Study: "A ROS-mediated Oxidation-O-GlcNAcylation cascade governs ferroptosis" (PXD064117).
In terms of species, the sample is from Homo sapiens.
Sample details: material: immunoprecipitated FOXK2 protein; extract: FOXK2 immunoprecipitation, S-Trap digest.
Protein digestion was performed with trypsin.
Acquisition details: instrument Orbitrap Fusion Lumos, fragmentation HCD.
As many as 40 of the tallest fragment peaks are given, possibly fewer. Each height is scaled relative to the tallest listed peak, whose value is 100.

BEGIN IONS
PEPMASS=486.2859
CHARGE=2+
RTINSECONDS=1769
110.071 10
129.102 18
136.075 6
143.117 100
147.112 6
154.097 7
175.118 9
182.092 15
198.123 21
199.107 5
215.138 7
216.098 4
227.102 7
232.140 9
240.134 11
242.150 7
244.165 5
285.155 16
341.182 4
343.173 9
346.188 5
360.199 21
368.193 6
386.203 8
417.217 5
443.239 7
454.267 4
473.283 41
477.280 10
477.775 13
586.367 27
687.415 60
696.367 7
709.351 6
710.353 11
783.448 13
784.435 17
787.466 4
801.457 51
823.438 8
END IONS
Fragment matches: a1 at 143.117, y8 at 801.457, y4 at 473.283, y3 at 360.199, y8-NH3 at 784.435, y8-H2O at 783.448, precursor-NH3^2 at 477.775, precursor-H2O^2 at 477.280, y3-NH3 at 343.173, y1 at 175.118, int(TL) at 215.138, b2 at 242.150
Likeliest peptide: (cam)-LAGVTLGQR
Confidence: strong, 90%
Next best: AVSGAIVAQR (very weak, 10%)
Different peptides fit this precursor.
Monoisotopic mass: 970.5560 Da
Error: +1.3 ppm
Intensity explained: 49%
Cleavages seen: 5 of 8
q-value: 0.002